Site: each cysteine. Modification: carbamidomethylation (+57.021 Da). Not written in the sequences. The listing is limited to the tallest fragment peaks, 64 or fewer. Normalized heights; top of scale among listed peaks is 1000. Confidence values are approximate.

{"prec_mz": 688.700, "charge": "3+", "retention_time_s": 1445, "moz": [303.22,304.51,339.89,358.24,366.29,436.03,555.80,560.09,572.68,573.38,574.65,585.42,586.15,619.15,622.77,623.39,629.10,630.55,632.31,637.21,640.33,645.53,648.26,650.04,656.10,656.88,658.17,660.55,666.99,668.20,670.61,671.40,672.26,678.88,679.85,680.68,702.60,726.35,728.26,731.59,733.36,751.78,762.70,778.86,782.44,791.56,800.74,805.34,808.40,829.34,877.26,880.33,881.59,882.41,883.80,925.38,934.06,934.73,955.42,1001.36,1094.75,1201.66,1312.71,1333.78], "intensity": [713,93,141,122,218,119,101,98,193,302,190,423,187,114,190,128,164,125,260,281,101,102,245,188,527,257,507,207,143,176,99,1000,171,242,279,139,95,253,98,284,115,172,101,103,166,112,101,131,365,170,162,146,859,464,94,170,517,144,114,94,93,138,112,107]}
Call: VVIHLNDENGNKAGANDKR (90%)
Modifications: none
Elemental formula: C85H142N30O30
Calculated mass: 2063.0508 Da
Matched intensity: 27%
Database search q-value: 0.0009
Order taken from the database: V2-I3, L5-D7, E8-K12, G14-D17, K18-R19
Identified fragments:
303.22,y(2)
585.42,y(16)^3
656.10,y(18)^3
660.55,y(6)
731.59,y(7) or b(14)^2
791.56,b(7)
808.40,y(15)^2
877.26,y(16)^2
881.59,b(17)^2
1333.78,b(12)

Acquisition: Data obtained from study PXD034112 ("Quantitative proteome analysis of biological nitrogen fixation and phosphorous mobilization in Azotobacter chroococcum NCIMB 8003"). Sample details: organism: Azotobacter chroococcum; strain: NCIMB 8003; material: cells. Proteolytic enzyme: trypsin. MS instrument: Orbitrap Fusion | fragmentation: CID. Low-resolution MS/MS; allow 0.5 m/z on fragment masses.